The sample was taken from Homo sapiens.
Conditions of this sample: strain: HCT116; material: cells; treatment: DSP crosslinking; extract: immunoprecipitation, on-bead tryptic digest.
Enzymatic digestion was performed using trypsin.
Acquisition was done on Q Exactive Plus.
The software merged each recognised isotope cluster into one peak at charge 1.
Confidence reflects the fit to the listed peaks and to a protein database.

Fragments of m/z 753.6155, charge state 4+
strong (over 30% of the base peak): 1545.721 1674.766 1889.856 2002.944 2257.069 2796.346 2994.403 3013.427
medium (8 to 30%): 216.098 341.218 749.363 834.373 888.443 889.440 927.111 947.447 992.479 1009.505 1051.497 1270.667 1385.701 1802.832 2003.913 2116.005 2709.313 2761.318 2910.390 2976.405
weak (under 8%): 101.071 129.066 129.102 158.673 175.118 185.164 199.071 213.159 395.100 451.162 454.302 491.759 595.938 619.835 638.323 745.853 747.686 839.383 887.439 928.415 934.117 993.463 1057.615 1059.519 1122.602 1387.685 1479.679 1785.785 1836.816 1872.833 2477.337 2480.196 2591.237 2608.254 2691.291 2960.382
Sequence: TNSTQNHLLLSQEC[Carbamidomethyl]DSAHSLRLEMAR
Confidence in the match: 0.99
Not ruled out: none close
Mods: carbamidomethylation on C14; Theoretical neutral mass: 3010.4349 Da; Bonds covered: 14 of 25; Protein's organism: Homo sapiens; Neutral mass: 3010.433 Da
Fragment assignments:
- Imm-Q, 101.071
- y1, 175.118
- b2-NH3, 199.071
- b2, 216.098
- parent-NH3^4, 749.363
- b9-NH3, 992.479
- y17-NH3^2, 993.463
- b9, 1009.505
- y11, 1270.667
- y12, 1385.701
- y13, 1545.721
- y14, 1674.766
- y15-NH3, 1785.785
- y15, 1802.832
- y16-NH3, 1872.833
- y16, 1889.856
- y17, 2002.944
- y18, 2116.005
- y21, 2480.196
- y22-NH3, 2591.237
- y22, 2608.254
- y23-H2O, 2691.291
- y23, 2709.313
- y24, 2796.346
- y25, 2910.390